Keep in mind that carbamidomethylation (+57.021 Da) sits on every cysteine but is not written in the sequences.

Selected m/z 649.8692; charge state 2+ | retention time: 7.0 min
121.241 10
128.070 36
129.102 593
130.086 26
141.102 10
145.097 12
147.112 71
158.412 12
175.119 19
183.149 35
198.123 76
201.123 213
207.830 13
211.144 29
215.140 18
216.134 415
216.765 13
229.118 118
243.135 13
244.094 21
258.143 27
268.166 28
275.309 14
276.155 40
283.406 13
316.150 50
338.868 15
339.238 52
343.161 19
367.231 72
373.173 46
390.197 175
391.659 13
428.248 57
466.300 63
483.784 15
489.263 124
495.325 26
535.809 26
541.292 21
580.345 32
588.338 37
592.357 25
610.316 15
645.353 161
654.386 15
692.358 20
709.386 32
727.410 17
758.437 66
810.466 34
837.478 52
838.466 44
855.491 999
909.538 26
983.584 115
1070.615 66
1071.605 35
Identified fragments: 147.11 (y1 +K); 276.16 (y2 +E); 390.20 (y3 +N); 489.26 (y4 +V); 588.34 (y5 +V); 645.35 (y6 +G); 758.44 (y7 +I); 855.49 (y8 +P); 428.25 (y8++); 983.58 (y9 +K); 1070.62 (y10 +S); 535.81 (y10++); 592.36 (y11++ +L); 229.12 (b2 +DL); 316.15 (b3 +S); 541.29 (b5 +KP); 654.39 (b6 +I); 810.47 (b8 +GV); 909.54 (b9 +V); 129.10 (y1-H2O); 130.09 (y1-NH3); 258.14 (y2-H2O); 373.17 (y3-NH3); 837.48 (y8-H2O); 838.47 (y8-NH3); 483.78 (y9-NH3++); 201.12 (a2); 183.15 (internal PI-CO); 198.12 (internal SK-H2O); 211.14 (internal PI); 216.13 (internal SK); 244.09 (internal NE); 268.17 (internal PIG); 339.24 (internal KPI); 343.16 (internal VNE); 367.23 (internal PIGV); 466.30 (internal PIGVV); 580.35 (internal PIGVVN)
Candidate: DLSKPIGVVNEK 0.99
Modified residues: none; Molecular formula: C57H99N15O19; Calculated monoisotopic mass: 1297.7242 Da; Precursor error: -0.2 ppm; Intensity explained: 92%; Bonds covered: 11 of 11; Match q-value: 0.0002

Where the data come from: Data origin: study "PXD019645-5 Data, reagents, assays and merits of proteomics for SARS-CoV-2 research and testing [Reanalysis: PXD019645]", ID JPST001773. The proteins were cleaved with trypsin. Data acquired on Orbitrap Fusion Lumos.